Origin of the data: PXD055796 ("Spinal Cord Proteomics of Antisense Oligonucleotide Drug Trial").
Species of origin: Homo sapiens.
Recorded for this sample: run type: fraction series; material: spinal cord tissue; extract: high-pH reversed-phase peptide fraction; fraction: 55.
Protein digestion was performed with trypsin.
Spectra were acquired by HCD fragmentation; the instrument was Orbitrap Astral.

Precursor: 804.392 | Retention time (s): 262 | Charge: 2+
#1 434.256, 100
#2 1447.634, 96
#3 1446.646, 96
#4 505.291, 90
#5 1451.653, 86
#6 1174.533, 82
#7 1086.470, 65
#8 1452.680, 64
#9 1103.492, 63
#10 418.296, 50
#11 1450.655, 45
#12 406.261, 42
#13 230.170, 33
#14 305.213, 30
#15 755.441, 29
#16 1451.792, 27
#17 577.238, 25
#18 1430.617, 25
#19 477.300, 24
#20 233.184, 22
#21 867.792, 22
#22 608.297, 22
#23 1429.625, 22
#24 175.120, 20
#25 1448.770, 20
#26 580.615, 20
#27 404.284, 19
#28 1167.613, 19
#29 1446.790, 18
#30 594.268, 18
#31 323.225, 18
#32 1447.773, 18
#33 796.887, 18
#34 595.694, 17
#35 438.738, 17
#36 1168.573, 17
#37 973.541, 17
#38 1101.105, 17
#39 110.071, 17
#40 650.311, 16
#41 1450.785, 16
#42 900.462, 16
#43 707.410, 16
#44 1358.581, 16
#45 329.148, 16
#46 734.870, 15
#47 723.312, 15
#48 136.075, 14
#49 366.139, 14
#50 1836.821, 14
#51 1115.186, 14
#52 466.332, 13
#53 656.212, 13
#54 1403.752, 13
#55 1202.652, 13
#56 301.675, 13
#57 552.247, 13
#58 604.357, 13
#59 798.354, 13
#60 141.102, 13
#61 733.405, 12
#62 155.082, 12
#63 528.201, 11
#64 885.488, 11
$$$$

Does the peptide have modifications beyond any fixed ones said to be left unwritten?
Yes, namely a TMTpro tag on the N-terminus.

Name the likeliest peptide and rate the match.
[+304.2071]-EAPPWENSSMR (confident, 99%)

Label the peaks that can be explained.
175.120 -> y1; 594.268 -> y5; 723.312 -> y6; 1103.492 -> y9; 552.247 -> y9^2+; 1174.533 -> y10; 434.256 -> b1; 505.291 -> b2; 885.488 -> b5; 577.238 -> y5-NH3; 1086.470 -> y9-NH3; 406.261 -> a1; 477.300 -> a2; 305.213 -> cleaved tag

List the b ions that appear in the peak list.
b1, b2 and b5.

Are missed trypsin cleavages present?
No.